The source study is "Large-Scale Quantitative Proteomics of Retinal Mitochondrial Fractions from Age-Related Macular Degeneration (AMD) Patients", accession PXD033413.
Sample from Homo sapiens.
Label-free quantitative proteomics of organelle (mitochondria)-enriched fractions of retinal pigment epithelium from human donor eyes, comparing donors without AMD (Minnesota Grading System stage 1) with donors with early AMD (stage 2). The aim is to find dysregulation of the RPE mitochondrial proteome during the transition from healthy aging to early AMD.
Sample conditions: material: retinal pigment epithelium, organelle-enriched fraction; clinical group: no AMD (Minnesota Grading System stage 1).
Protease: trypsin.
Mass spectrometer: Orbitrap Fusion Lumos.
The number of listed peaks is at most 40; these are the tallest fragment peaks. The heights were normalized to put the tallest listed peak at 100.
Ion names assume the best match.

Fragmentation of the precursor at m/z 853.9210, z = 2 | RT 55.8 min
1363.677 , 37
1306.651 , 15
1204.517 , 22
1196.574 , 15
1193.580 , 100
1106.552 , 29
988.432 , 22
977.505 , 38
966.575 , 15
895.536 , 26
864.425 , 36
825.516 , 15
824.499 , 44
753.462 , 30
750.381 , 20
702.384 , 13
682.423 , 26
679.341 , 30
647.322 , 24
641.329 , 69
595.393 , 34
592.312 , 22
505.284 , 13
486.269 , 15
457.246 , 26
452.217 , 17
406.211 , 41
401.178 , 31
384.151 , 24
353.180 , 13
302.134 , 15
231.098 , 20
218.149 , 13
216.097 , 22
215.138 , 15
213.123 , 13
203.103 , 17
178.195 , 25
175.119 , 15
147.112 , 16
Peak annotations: y1 147.112 | b2 216.097 | y2 218.149 | b4-17 384.151 | b4 401.178 | y4 406.211 | y5 505.284 | y6 592.312 | y7 679.341 | y8 750.381 | y9 864.425 | y10 977.505 | y11 1106.552 | y12 1193.580 | y13 1306.651 | y14 1363.677
Top candidate: TNQGISELNASSVGMAK (99%)
PTMs: none | Precursor mass error: -1.8 ppm | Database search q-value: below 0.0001 | Precursor neutral mass: 1705.827 Da | Stretches of unproven order: T1-N2, G14-M15